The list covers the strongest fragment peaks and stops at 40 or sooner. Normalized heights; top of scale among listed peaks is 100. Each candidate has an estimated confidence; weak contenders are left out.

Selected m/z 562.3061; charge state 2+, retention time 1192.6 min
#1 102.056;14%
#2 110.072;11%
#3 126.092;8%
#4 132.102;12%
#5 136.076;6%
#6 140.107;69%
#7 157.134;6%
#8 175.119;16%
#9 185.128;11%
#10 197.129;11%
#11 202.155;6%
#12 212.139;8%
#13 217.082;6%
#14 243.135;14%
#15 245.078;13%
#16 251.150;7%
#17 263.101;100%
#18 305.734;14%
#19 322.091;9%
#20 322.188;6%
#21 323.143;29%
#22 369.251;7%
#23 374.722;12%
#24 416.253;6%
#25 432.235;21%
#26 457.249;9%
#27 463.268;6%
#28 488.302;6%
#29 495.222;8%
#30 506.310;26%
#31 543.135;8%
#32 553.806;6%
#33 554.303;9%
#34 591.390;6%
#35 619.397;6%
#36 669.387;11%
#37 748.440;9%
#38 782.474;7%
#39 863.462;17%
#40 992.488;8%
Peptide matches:
  K(+56.03)K(+56.03)HLEDEL (confidence 0.55)
  (+56.03)-KK(+56.03)HLEDEL (confidence 0.35)
The fragments leave the site open.
Source protein: Thioredoxin domain-containing protein 12 (TXNDC12, O95881)
Position in protein: 165-172
Protein's organism: Homo sapiens
Annotated peaks under the best match:
- y1, 132.102
- b2, 369.251
- b3, 506.310
- b4, 619.397
- b5, 748.440
- b5²⁺, 374.722
- b6, 863.462
- b6²⁺, 432.235
- b7, 992.488
- y2-H2O, 243.135
- b3-H2O, 488.302
- a1, 157.134
- int(HLED), 495.222
- imm E, 102.056
- imm H, 110.072

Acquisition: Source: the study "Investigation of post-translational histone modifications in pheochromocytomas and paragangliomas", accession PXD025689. Species sampled: Homo sapiens. Experimental condition: extract: histone enrichment, propionylation and phenyl isocyanate derivatisation. The protease here was trypsin. Instrument | Q Exactive HF.